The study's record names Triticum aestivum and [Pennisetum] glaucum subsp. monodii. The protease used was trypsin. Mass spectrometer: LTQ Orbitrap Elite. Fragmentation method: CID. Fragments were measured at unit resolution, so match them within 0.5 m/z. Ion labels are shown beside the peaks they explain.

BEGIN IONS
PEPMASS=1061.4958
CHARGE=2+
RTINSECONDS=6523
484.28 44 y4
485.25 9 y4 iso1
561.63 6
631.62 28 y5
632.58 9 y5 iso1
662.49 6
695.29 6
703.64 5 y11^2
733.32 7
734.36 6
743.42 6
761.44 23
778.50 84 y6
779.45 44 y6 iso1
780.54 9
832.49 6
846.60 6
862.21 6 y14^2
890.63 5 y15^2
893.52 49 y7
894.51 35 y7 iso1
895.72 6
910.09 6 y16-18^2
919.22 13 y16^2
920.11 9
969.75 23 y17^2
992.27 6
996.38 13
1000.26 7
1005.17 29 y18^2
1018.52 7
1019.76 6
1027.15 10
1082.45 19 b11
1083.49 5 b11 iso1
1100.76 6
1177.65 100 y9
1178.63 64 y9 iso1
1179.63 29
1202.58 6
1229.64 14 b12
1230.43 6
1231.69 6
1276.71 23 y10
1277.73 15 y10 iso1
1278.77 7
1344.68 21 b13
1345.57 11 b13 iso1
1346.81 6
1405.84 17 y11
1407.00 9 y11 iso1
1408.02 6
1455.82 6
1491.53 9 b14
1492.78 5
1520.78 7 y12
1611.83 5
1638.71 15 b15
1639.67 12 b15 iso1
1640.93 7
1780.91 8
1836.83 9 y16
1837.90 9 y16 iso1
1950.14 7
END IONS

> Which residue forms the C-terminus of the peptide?
Arginine (R)

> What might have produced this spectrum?
[Acetyl]-AATGGSDDEVHFDFFPLVR (almost certain, 99%)

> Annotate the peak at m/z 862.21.
The peak at m/z 862.21 is y14^2: the last 14 residues (SDDEVHFDFFPLVR), charge 2+.